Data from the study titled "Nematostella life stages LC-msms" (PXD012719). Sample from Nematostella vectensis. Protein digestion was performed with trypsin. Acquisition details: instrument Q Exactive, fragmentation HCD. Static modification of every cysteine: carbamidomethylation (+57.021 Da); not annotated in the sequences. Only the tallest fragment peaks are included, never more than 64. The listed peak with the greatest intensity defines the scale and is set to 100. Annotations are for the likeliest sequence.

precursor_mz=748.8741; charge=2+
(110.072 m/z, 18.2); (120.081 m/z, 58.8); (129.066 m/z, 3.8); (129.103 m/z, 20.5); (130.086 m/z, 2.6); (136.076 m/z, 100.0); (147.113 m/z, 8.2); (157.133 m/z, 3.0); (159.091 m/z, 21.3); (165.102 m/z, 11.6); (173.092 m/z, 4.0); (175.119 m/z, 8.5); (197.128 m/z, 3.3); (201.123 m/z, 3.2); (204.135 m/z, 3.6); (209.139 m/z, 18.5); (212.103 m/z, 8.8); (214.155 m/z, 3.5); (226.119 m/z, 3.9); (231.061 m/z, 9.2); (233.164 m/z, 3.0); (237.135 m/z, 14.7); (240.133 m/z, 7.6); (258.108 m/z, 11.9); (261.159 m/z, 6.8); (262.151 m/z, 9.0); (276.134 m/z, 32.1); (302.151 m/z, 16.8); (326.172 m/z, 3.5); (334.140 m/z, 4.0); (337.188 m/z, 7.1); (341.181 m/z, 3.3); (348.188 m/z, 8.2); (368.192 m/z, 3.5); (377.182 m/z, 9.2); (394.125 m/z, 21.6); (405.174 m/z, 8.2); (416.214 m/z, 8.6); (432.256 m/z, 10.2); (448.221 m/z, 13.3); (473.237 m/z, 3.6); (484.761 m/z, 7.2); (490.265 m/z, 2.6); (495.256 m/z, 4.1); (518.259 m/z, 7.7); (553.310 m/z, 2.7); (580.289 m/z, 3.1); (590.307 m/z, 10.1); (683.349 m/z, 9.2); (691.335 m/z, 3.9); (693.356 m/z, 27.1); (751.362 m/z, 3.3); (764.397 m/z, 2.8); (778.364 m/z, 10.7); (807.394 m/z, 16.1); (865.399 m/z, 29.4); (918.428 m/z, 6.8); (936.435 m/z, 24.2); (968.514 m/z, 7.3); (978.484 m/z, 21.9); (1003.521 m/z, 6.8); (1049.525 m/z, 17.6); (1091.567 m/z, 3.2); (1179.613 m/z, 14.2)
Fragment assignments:
147.113	y(1)
348.188	y(3)
495.256	y(4)
693.356	y(6)
807.394	y(7)
936.435	y(8)
1049.525	y(9)
173.092	b(2)
448.221	b(4)
129.103	y(1)-H2O
130.086	y(1)-NH3
918.428	y(8)-H2O
580.289	y(10)-H2O++
302.151	b(3)-H2O
377.182	TFQ internal
490.265	TFQI internal
518.259	FQIE internal
120.081	immonium F
Top hit: ATFQIENPTFNSK - secure
Elemental formula: C67H101N17O22 | Precursor mass error: +2.0 ppm | Explained intensity: 33% | Backbone bonds with an ion: 8 of 12 | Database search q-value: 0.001 | Neutral mass: 1495.734 Da